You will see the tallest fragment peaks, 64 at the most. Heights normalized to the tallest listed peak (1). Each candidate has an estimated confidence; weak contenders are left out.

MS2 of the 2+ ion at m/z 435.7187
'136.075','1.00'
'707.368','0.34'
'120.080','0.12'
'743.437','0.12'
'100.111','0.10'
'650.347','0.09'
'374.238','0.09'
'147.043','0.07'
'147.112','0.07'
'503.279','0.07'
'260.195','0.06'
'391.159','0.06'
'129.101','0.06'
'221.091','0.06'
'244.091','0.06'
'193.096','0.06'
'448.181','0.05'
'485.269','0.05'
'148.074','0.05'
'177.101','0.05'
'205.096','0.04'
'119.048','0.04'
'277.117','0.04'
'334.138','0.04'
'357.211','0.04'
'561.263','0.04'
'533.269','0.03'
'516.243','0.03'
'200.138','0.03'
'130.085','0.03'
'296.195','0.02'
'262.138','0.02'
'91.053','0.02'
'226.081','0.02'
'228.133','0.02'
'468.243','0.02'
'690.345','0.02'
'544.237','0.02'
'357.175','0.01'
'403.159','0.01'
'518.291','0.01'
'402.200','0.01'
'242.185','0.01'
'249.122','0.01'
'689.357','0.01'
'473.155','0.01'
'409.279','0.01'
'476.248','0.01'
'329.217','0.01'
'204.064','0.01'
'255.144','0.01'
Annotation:
y1 +K 147.112
y2 +L 260.195
y3 +N 374.238
y4 +E 503.279
y5 +F 650.347
y6 +G 707.368
b2 +YG 221.091
y1-H2O 129.101
y1-NH3 130.085
y2-H2O 242.185
y3-NH3 357.211
y4-H2O 485.269
y6-H2O 689.357
y6-NH3 690.345
a2 193.096
internal GF-CO 177.101
internal NL-CO 200.138
internal GF 205.096
internal EN-H2O 226.081
internal NL 228.133
internal EN 244.091
internal FE-CO 249.122
internal FE 277.117
internal GFE 334.138
internal ENL 357.175
internal FEN 391.159
internal GFEN 448.181
imm F 120.080
imm Y 136.075
Top hit: YGFENLK
Reliability: 0.99
Mods: none
Calculated mass: 869.4283 Da
Intensity explained: 79%
Protein match: GCN5-related N-acetyltransferase (Fjoh_3439, A5FEB4)
Protein positions: 125-131
Protein's organism: Flavobacterium johnsoniae
Observed mass: 869.423 Da

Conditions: The sample analysed here came from Flavobacterium johnsoniae UW101. Proteins were digested with trypsin. Spectra from Orbitrap Fusion Lumos.